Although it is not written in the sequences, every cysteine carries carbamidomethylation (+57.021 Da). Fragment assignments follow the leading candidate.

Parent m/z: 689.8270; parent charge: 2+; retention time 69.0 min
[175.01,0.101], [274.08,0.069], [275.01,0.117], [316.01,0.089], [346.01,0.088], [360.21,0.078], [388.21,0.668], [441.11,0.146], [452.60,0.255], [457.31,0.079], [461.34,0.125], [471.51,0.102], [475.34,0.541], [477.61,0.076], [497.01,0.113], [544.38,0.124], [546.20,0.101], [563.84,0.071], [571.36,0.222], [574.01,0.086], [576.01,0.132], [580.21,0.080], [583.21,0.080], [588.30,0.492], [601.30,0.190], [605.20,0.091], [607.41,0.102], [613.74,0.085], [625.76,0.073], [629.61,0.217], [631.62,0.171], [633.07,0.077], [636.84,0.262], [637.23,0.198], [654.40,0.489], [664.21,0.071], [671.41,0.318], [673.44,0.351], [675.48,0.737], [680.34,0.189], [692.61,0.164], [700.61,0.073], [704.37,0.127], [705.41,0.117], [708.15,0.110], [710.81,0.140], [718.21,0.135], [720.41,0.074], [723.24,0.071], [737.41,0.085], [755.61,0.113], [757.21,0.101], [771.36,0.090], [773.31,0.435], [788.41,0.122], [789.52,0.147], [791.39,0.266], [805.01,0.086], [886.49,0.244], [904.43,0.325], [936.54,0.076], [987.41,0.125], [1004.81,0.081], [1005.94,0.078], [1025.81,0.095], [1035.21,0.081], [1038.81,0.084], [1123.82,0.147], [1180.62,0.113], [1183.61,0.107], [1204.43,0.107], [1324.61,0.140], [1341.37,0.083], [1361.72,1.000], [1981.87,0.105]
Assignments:
175.01  y1
274.08  b3
388.21  y3
457.31  y4-H2O
475.34  y4
544.38  y10-H2O 2+
571.36  y5-NH3
588.30  y5
654.40  y12 2+
675.48  y6
704.37  b7
773.31  b8-H2O
788.41  y7
791.39  b8
886.49  b9-H2O
904.43  b9
Best candidate: ASDTSEISLSNVR
Est. probability: 99%
PTMs: none; Theoretical neutral mass: 1377.6736 Da; Precursor mass error: -24.7 ppm; Matched intensity: 38%; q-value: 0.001; Species: Desulfonema magnum; Measured neutral mass: 1377.639 Da; Residues the ladder does not order: S2-D3, T4-E6, N11-V12

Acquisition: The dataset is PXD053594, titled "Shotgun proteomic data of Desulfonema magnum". The analysed material came from Desulfonema magnum str. Montpellier. Sample details: material: cells; medium: 3-phenylpropanoate; extract: whole-cell lysate, in-solution tryptic digest (shotgun). The peptides result from digestion with trypsin. Instrument = Bruker Daltonics amaZon series. Low-resolution MS/MS; allow 0.5 m/z on fragment masses.